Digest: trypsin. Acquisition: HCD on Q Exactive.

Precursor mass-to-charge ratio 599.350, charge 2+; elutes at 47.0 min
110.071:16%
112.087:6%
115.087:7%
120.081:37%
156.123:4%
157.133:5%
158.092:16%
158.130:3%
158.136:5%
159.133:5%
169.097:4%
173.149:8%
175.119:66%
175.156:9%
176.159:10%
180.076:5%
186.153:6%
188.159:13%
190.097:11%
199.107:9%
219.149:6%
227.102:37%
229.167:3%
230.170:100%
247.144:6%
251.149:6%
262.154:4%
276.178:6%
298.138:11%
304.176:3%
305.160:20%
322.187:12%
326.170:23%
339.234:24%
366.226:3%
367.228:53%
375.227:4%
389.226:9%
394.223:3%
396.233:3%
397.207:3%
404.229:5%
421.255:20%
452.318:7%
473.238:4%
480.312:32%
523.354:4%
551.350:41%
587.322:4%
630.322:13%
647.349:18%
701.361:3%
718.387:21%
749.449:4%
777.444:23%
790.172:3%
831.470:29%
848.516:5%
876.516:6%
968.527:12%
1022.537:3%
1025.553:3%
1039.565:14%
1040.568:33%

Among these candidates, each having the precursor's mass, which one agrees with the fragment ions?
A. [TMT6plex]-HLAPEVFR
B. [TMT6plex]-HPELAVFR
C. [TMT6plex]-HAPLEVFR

The peptide is [TMT6plex]-HLAPEVFR (A).

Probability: 0.99
Assignments:
y1: 175.12
y2: 322.19
y3: 421.26
y5: 647.35
y6: 718.39
y7: 831.47
b1: 367.23
b2: 480.31
b3: 551.35
b5: 777.44
b5^2: 389.23
b6: 876.52
y1-NH3: 158.09
y2-H2O: 304.18
y2-NH3: 305.16
y3-NH3: 404.23
y5-NH3: 630.32
y6-NH3: 701.36
a1: 339.23
a2: 452.32
a3: 523.35
a5: 749.45
a6: 848.52
int. AP: 169.10
int. PE-CO: 199.11
int. VF-CO: 219.15
int. PE: 227.10
int. VF: 247.14
int. APE: 298.14
int. PEV: 326.17
int. APEV: 397.21
int. PEVF: 473.24
imm. H: 110.07
imm. R-NH3: 112.09
imm. F: 120.08
intact tag: 230.17